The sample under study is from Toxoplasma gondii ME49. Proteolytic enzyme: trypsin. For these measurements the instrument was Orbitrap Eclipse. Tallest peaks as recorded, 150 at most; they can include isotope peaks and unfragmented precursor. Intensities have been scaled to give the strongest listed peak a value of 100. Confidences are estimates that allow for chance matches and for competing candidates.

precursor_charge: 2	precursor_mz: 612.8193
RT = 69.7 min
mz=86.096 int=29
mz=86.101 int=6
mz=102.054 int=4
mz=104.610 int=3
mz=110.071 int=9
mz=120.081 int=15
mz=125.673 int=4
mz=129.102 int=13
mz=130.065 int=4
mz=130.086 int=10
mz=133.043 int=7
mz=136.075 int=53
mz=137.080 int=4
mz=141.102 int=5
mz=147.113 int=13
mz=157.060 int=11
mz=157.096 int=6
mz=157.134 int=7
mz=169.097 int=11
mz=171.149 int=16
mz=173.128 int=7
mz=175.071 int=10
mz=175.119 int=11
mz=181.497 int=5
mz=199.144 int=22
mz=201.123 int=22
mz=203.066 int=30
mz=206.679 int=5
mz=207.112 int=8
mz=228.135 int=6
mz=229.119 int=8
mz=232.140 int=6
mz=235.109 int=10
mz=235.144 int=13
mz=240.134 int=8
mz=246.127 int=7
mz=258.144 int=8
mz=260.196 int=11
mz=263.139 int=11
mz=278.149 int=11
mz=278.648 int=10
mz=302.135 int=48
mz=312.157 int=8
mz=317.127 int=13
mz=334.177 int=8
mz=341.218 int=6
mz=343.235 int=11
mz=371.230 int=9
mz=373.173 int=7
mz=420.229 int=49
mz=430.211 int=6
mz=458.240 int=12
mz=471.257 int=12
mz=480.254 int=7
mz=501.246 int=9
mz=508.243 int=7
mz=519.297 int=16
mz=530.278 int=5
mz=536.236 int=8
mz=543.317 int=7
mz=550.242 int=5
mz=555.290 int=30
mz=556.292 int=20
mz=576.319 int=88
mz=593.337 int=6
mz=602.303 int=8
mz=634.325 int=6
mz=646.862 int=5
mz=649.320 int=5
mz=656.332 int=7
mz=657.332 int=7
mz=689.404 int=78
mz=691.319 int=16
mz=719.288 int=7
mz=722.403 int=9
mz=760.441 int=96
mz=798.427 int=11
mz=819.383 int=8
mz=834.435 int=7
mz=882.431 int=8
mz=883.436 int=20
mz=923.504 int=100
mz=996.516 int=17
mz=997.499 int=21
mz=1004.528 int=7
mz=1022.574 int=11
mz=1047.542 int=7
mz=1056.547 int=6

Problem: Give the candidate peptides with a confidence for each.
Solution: SDVYALGVC[+57.0215]LK
Certainty: confident, 99%

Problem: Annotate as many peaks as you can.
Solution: y1 +K = 147.113; y2 +L = 260.196; y3 +C[+57.0215] = 420.229; y4 +V = 519.297; y5 +G = 576.319; y6 +L = 689.404; y7 +A = 760.441; y8 +Y = 923.504; y9 +V = 1022.574; b2 +SD = 203.066; b3 +V = 302.135; b5 +YA = 536.236; b6 +L = 649.320; y1-18 = 129.102; y1-17 = 130.086; a2 = 175.071; a5 = 508.243; internal GV = 157.096; internal YA-28 = 207.112; internal YA = 235.109; internal VY-28 = 235.144; internal VY = 263.139; internal GVC[+57.0215] = 317.127; internal VYA = 334.177; internal ALGV = 341.218; internal LGVC[+57.0215] = 430.211; imm(L/I) = 86.096; imm(C(cam)) = 133.043; imm(Y) = 136.075; imm(Y) M+1 = 137.080

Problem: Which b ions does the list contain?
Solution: b2, b3, b5 and b6.

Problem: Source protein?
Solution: non-specific serine/threonine protein kinase (ROP33, S8GP43), residues 665 to 675.